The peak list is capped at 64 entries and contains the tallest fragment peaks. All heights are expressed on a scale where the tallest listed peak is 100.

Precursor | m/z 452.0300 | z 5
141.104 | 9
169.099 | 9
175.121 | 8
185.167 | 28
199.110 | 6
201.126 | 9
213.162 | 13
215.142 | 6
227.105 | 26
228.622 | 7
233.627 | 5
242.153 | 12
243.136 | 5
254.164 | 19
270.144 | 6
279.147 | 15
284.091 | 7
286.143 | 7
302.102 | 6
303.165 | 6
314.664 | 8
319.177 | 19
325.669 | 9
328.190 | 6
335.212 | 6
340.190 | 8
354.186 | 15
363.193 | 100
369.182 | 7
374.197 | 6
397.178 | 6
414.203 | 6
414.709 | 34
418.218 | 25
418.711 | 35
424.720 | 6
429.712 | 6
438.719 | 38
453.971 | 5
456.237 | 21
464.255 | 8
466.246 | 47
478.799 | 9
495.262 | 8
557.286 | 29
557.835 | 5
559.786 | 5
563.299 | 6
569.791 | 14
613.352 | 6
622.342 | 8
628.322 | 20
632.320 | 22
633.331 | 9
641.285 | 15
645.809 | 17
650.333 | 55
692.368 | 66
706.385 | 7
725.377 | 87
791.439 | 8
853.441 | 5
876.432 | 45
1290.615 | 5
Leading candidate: PRPDPSPEIEGDLQPATHGSR
Chance of being right: 99%
Could also be: none found
Monoisotopic mass: 2255.0931 Da
Mass error: +9.1 ppm
Cleavages seen: 16 of 20
Species: Homo sapiens
Assigned peaks:
175.12	y1
319.18	y3
456.24	y4
228.62	y4(2+)
557.29	y5
279.15	y5(2+)
628.32	y6
314.66	y6(2+)
725.38	y7
363.19	y7(2+)
853.44	y8
569.79	y11(2+)
254.16	b2
466.25	b4
233.63	b4(2+)
563.30	b5
650.33	b6
325.67	b6(2+)
374.20	b7(2+)
876.43	b8
438.72	b8(2+)
495.26	b9(2+)
559.79	b10(2+)
1290.62	b12
645.81	b12(2+)
270.14	y5-H2O(2+)
354.19	y7-H2O(2+)
418.22	y8-H2O(2+)
418.71	y8-NH3(2+)
632.32	b6-H2O
429.71	b8-H2O(2+)
622.34	a6
141.10	int PA-CO
169.10	int PA
199.11	int PE-CO
215.14	int EI-CO
227.11	int PE
242.15	int LQ
243.14	int EI
284.09	int EGD-H2O
286.14	int GDL
302.10	int EGD
340.19	int PEI
397.18	int PDPS
414.20	int GDLQ
641.29	int PEIEGD

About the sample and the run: Sample: Homo sapiens. Protein digestion was performed with trypsin. The experiment used HCD for fragmentation.